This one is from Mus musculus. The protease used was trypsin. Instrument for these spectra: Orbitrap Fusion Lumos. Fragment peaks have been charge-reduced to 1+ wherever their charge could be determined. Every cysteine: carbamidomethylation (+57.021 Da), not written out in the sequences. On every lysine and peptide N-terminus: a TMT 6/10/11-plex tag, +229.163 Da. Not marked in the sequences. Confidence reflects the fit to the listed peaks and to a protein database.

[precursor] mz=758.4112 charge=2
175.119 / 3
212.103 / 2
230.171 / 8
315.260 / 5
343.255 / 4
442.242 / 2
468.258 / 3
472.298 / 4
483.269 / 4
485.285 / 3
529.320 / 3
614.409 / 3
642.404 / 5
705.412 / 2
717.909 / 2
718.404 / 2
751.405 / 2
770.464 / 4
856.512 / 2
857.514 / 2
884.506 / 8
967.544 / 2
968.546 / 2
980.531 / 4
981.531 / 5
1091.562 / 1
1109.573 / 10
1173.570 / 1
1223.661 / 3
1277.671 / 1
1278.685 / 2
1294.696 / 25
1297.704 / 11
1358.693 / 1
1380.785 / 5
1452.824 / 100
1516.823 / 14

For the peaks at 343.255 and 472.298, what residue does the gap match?
The separation is 129.043, consistent with glutamate (E) at residue mass 129.043.

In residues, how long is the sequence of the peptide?
It contains 11 residues.

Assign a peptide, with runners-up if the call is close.
IEGIQNM[Oxidation]PNVR [99%]

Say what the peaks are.
175.119 [y1+], 230.171 [whole tag], 315.260 [a1+], 343.255 [b1+], 468.258 [y4-NH3+], 472.298 [b2+], 485.285 [y4+], 529.320 [b3+], 614.409 [a4+], 642.404 [b4+], 770.464 [b5+], 856.512 [a6+], 884.506 [b6+], 967.544 [b7-CH4SO+], 968.546 [b7-CH4SO+ M+1], 980.531 [y9-CH4SO+], 1109.573 [y10-CH4SO+], 1173.570 [y10+]

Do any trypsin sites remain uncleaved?
Zero.

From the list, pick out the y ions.
y1, y4 and y10.

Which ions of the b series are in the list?
b1, b2, b3, b4, b5 and b6.